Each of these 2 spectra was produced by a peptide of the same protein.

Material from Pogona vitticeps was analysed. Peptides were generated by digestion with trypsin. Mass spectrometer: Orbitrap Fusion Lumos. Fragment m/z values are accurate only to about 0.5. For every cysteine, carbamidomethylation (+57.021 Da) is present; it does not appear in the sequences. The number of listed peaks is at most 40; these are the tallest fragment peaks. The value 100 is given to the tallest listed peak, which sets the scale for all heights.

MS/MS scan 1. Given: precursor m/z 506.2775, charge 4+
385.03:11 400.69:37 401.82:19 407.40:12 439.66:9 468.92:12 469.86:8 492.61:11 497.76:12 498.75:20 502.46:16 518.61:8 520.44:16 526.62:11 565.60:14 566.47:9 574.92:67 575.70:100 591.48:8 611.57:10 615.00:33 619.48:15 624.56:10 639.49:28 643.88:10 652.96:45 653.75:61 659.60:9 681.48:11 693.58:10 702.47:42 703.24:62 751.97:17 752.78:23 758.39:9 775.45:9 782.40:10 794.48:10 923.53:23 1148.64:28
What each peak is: 407.40 -> b3, 468.92 -> y12^3, 518.61 -> y4, 520.44 -> b4, 526.62 -> y8^2, 574.92 -> y9^2, 591.48 -> a5, 615.00 -> b11^2, 619.48 -> b5, 624.56 -> y10^2, 652.96 -> y11^2, 681.48 -> y5, 702.47 -> y12^2, 751.97 -> y13^2, 775.45 -> b7, 794.48 -> y6, 923.53 -> y7, 1148.64 -> y9
First choice: YQDLVVGVPKEIYKNEK
Conf.: 99%

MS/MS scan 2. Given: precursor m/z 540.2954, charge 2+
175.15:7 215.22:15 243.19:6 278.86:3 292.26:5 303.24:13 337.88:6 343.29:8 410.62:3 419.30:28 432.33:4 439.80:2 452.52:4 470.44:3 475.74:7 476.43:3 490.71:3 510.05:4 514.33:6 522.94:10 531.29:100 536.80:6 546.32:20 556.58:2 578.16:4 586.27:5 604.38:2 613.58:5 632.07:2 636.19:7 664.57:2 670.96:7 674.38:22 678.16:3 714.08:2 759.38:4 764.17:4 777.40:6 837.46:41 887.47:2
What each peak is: 175.15 -> y1, 215.22 -> a2, 243.19 -> b2, 303.24 -> y2, 337.88 -> y5^2, 419.30 -> y6^2, 432.33 -> y3, 531.29 -> prec-H2O^2, 546.32 -> y4, 674.38 -> y5, 759.38 -> b6-H2O, 777.40 -> b6, 837.46 -> y6, 887.47 -> b7-H2O
First choice: EIYKNEKR
Conf.: 99%

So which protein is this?
proton-translocating NAD(P)(+) transhydrogenase (LOC110077267, A0A6J0TE31).

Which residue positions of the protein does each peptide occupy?
YQDLVVGVPKEIYKNEK (50-66), EIYKNEKR (60-67).

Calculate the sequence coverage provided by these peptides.
The peptides cover 18 of the 1083 residues, i.e. 2%.